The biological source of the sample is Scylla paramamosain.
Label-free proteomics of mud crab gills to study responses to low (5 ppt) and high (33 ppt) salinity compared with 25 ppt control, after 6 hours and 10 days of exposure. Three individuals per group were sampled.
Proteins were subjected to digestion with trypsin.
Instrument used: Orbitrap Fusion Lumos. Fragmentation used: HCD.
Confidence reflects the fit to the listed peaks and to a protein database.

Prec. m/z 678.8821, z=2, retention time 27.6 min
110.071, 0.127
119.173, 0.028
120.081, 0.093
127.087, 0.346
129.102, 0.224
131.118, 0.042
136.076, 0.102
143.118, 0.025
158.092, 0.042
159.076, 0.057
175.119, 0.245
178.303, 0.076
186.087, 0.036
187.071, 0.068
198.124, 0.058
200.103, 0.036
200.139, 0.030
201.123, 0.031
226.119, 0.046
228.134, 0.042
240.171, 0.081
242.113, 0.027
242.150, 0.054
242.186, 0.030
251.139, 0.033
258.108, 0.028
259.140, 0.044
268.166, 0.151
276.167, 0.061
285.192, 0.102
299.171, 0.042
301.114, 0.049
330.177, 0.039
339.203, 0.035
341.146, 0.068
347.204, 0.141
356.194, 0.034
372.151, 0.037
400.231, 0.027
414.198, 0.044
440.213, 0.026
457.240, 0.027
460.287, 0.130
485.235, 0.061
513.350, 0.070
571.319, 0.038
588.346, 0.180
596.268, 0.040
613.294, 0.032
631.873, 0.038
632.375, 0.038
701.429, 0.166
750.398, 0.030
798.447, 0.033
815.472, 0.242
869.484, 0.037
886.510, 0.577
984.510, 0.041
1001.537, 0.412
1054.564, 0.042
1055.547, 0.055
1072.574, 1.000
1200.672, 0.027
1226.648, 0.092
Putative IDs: {"LK(carb)ADANLQIATR": 0.90}
Chemical formula: C57H101N19O19 | Calculated mass: 1355.7521 Da | Precursor mass error: -1.8 ppm | Explained intensity: 70% | Backbone bonds with an ion: 10 of 11 | Protein match: Thrombospondin-like N-terminal domain-containing protein (O3P69_007548, A0AAW0V070) | Protein positions: 95-106 | Species: Scylla paramamosain | Observed mass: 1355.750 Da | Order not fixed by the main ion series: L1-K2
Annotation: y1 +R at 175.119, y2 +T at 276.167, y3 +A at 347.204, y4 +I at 460.287, y5 +Q at 588.346, y6 +L at 701.429, y7 +N at 815.472, y8 +A at 886.510, y9 +D at 1001.537, y10 +A at 1072.574, b2 +LK(carb) at 285.192, y1-NH3 at 158.092, y2-NH3 at 259.140, y3-NH3 at 330.177, y5-NH3 at 571.319, y7-NH3 at 798.447, y8-NH3 at 869.484, y9-NH3 at 984.510, y10-H2O at 1054.564, y10-NH3 at 1055.547, y11-NH3 at 1226.648, b2-NH3 at 268.166, b3-NH3 at 339.203, internal AD-CO at 159.076, internal AN at 186.087, internal AD at 187.071, internal NL-CO at 200.139, internal NL at 228.134, internal LQ at 242.150, internal ADA at 258.108, internal ANL at 299.171, internal DAN at 301.114, internal NLQ at 356.194, internal ADAN at 372.151, internal DANL at 414.198